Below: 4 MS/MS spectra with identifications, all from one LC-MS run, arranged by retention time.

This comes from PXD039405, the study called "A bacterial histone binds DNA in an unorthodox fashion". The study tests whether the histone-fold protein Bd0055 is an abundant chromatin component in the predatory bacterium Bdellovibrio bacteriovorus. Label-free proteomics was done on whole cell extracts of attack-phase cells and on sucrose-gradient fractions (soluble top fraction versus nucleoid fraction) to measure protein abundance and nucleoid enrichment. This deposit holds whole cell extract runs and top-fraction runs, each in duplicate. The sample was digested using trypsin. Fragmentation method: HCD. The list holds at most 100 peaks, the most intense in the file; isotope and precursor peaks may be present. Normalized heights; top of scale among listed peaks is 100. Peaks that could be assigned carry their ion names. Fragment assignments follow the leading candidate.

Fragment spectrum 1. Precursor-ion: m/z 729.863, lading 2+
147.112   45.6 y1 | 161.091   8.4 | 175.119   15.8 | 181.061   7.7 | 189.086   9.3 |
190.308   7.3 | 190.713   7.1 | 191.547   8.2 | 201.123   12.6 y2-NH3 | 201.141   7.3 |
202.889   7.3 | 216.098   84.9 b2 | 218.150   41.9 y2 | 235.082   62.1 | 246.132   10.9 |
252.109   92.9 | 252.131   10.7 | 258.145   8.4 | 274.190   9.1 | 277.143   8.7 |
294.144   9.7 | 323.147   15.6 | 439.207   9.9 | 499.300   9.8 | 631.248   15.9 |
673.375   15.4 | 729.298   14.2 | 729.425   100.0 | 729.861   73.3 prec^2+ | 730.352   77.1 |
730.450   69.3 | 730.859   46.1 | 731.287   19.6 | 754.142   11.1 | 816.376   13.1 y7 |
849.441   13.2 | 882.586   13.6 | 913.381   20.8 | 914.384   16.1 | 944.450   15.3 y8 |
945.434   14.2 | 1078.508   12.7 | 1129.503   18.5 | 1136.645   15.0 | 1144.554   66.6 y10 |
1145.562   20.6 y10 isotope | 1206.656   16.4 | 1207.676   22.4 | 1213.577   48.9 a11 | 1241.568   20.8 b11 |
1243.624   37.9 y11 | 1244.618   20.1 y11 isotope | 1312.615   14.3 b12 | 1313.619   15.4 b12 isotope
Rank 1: SQVTVQYENGIAK with a sodium ion in place of a proton (+21.982 Da) (unlocalised) (highly likely, 90%)
Protein: S-adenosylmethionine synthase (metK, Q6MPK2)

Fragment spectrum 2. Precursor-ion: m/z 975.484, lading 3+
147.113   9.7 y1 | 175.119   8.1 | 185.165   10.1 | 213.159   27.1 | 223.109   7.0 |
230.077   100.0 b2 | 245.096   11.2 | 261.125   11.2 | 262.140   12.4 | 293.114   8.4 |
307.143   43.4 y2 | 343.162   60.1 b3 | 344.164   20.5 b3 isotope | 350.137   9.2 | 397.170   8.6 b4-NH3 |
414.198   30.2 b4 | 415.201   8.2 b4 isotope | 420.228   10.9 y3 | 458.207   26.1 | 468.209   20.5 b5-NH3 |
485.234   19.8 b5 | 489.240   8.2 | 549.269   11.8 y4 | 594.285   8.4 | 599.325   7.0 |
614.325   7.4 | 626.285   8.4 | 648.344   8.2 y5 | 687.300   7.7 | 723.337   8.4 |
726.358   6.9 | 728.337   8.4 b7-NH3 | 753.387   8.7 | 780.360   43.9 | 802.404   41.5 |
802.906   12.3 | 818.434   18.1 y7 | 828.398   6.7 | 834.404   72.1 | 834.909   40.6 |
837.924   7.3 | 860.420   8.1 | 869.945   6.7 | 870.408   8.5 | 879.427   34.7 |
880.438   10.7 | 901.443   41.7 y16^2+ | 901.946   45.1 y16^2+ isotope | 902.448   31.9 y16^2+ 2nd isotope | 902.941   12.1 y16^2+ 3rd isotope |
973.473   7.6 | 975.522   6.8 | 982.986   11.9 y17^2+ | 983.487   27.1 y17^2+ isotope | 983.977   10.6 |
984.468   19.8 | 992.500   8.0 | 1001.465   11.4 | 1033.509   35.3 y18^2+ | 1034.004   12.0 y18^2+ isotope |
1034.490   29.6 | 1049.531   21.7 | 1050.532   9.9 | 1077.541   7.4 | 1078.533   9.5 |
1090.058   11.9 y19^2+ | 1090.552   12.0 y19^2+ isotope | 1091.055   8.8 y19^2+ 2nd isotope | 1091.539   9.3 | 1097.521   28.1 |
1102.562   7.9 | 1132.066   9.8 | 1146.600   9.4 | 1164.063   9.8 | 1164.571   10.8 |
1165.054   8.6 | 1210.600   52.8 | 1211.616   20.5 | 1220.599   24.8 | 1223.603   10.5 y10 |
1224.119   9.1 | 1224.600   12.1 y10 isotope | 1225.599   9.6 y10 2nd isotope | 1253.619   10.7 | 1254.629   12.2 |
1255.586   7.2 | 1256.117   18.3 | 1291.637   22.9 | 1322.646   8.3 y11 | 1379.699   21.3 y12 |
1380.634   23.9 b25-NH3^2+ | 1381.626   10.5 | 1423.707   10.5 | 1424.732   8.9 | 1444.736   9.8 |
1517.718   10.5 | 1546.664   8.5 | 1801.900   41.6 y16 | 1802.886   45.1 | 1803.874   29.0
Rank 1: DNLAALM(ox)ITYPSTHGVFEEGIVEIC(cam)K with an M+1 precursor (almost certain, 99%)
Share of listed intensity explained: 42%
Bonds covered: 17 of 25
Protein: Glycine dehydrogenase (decarboxylating) (gcvP, Q6MPZ6)

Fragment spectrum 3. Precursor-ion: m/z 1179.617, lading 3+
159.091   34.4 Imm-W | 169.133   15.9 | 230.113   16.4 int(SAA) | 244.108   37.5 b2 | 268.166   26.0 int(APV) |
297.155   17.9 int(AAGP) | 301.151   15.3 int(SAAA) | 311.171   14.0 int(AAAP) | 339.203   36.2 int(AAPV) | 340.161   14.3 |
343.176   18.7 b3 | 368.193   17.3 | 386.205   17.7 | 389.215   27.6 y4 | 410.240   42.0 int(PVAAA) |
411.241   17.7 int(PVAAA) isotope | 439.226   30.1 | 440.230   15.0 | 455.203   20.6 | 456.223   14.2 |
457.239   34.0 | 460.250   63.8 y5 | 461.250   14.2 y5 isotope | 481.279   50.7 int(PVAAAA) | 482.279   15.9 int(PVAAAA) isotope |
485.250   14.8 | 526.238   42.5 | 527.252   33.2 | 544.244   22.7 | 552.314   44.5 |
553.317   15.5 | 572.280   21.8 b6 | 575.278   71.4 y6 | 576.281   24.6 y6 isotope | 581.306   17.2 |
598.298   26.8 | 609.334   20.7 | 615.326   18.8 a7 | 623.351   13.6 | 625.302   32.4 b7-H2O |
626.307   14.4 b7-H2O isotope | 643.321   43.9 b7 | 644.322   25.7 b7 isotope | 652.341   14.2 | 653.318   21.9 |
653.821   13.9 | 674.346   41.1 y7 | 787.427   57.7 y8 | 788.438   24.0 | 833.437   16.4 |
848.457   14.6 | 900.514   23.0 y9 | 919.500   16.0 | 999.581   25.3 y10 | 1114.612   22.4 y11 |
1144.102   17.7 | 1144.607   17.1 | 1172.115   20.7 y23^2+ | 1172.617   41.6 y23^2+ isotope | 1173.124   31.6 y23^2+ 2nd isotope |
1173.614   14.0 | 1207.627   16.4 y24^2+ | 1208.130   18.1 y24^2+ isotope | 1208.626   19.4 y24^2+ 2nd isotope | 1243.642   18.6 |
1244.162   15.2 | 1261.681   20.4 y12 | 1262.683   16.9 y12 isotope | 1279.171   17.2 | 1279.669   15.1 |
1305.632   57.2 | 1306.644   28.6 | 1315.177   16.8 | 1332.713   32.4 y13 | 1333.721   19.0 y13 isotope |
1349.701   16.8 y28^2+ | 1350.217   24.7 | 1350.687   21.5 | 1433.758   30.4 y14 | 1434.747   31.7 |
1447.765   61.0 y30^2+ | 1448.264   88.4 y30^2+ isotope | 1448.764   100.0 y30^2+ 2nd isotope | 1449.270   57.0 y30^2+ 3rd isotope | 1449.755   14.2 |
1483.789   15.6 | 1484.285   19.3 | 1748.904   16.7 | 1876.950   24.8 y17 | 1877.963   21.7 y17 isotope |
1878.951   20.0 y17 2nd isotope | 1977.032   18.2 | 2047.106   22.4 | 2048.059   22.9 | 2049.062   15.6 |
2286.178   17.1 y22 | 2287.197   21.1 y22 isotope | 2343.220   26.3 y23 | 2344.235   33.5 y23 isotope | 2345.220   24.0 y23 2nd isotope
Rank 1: WGVSAAAPVAAAAAGPAAAVEEK(cam)TAFDVILVDAGANK (highly likely, 90%)
Share of listed intensity explained: 62%
Bonds covered: 20 of 36
Protein: Large ribosomal subunit protein bL12 (rplL, Q6MJ06)

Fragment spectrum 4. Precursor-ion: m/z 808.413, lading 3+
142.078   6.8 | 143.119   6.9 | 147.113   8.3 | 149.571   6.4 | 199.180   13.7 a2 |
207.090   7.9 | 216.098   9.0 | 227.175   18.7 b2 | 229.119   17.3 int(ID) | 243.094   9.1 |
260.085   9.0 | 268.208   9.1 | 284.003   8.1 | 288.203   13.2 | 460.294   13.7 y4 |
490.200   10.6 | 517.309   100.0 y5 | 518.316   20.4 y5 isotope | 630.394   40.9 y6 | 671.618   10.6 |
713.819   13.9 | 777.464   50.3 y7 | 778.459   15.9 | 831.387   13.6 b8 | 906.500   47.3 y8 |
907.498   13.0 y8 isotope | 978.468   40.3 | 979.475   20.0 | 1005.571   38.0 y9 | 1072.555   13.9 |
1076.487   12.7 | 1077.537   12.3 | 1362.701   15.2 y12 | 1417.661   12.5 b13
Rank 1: IIDN(deam)GIGM(ox)TQEEVVEFIGTIAR with an M+1 precursor (highly likely, 90%)
Share of listed intensity explained: 63%
Bonds covered: 9 of 21
Protein: Chaperone protein HtpG (htpG, P61184)